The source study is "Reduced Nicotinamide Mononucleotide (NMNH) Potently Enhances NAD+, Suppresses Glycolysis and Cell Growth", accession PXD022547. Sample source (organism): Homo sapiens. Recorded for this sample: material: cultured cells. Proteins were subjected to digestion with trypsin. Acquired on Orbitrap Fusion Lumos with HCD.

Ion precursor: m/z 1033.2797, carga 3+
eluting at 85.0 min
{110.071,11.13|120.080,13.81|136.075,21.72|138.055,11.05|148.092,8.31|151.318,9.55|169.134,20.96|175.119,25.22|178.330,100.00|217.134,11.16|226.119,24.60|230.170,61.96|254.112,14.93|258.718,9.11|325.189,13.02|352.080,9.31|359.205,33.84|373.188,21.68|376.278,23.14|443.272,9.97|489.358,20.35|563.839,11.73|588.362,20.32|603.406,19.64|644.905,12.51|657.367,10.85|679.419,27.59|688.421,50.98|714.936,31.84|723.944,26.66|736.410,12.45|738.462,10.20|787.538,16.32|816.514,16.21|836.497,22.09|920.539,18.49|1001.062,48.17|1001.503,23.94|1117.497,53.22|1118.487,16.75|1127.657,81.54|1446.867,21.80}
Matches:
1) (+229.16)-VK(+229.16)TPSFGISAPQVSIPDVNVNLK(+229.16) | high, 99%
PTMs: a TMT 6/10/11-plex tag on the N-terminus, a TMT 6/10/11-plex tag on K2 and a TMT 6/10/11-plex tag on K23
Elemental formula: C133[13C]12H240N31[15N]3O39
Cleavages seen: 11 of 22
Source protein: Neuroblast differentiation-associated protein AHNAK (AHNAK, Q09666)
Residues: 5182-5204
Order not shown by the fragments: V1-T3, P4-G7, P11-Q12, V13-I15, P16-V18, N19-V20
Annotation:
120.080 → immonium F
226.119 → PQ internal
230.170 → cleaved tag
325.189 → PQV internal
376.278 → y1
489.358 → y2
588.362 → b7^2
603.406 → y3
644.905 → b8^2
679.419 → b9-H2O^2
688.421 → b9^2
714.936 → b10-H2O^2
723.944 → b10^2
787.538 → b3
816.514 → y5
836.497 → b12^2
920.539 → b14-H2O^2
1127.657 → y8
1446.867 → b10